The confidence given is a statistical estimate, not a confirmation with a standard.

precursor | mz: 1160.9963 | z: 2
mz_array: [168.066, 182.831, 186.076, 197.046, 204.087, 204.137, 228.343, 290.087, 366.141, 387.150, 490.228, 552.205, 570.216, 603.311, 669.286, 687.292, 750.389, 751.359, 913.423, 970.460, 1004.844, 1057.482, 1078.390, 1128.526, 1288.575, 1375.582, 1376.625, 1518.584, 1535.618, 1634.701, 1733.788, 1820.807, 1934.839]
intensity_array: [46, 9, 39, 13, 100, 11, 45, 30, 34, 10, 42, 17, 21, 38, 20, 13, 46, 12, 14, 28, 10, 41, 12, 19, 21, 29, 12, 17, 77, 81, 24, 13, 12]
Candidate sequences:
1. EEQNSVVC[Carbamidomethyl]SC[Carbamidomethyl]ASGYFLGNDGK - 99%
Modifications: carbamidomethylation on C8 and carbamidomethylation on C10 | Elemental formula: C95H145N27O37S2 | Precursor error: +1.9 ppm | Share of listed intensity explained: 60% | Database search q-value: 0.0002 | From protein: Coagulation factor X (F10, O88947) | Species: Mus musculus | Residues whose order the peaks leave open: E1-Q3, G17-D19, G20-K21
Peaks accounted for: y2 = 204.14, y5 = 490.23, y6 = 603.31, y7 = 750.39, y8 = 913.42, y9 = 970.46, y10 = 1057.48, y11 = 1128.53, y12 = 1288.58, y13 = 1375.58, y14 = 1535.62, y15 = 1634.70, y16 = 1733.79, y17 = 1820.81, y18 = 1934.84, b3 = 387.15, b6 = 687.29, y14-NH3 = 1518.58, b5-H2O = 570.22, b6-H2O = 669.29

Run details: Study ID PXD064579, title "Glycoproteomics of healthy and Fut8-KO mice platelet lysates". Sample source (organism): Mus musculus. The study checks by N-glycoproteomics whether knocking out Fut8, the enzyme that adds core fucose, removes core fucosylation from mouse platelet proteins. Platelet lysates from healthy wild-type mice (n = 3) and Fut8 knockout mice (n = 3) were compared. Conditions of this sample: material: platelet lysate; extract: HILIC glycopeptide enrichment of tryptic peptides. The enzyme used for digestion was trypsin. These are HCD spectra acquired on Orbitrap Exploris 480.